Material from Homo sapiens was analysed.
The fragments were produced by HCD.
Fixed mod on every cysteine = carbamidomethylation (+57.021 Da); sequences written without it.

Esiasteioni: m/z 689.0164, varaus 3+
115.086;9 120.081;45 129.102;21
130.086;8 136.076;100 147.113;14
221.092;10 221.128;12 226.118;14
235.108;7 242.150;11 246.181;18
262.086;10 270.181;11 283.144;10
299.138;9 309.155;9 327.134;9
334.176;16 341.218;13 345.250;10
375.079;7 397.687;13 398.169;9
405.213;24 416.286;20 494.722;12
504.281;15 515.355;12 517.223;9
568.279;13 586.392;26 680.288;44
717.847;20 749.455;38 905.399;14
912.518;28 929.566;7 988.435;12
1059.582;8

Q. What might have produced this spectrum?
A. YGSKEDPQTFYYAVAVVK - firm

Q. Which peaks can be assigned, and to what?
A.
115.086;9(unknown) 120.081;45(imm(F)) 129.102;21(y1-H2O)
130.086;8(y1-NH3) 136.076;100(imm(Y)) 147.113;14(y1)
221.092;10(b2) 221.128;12(unknown) 226.118;14(int PQ)
235.108;7(int YA) 242.150;11(int AVA) 246.181;18(y2)
262.086;10(unknown) 270.181;11(int VAV) 283.144;10(unknown)
299.138;9(int YY-CO) 309.155;9(unknown) 327.134;9(int YY)
334.176;16(int YAV) 341.218;13(int AVAV) 345.250;10(y3)
375.079;7(unknown) 397.687;13(unknown) 398.169;9(int YYA)
405.213;24(int YAVA) 416.286;20(y4) 494.722;12(b9-H2O^2)
504.281;15(unknown) 515.355;12(y5) 517.223;9(unknown)
568.279;13(unknown) 586.392;26(y6) 680.288;44(b6)
717.847;20(unknown) 749.455;38(y7) 905.399;14(b8)
912.518;28(y8) 929.566;7(unknown) 988.435;12(b9-H2O)
1059.582;8(y9)

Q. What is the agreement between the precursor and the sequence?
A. Computed m/z 689.0141, giving +3.4 ppm error.

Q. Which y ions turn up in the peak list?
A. y1, y2, y3, y4, y5, y6, y7, y8 and y9.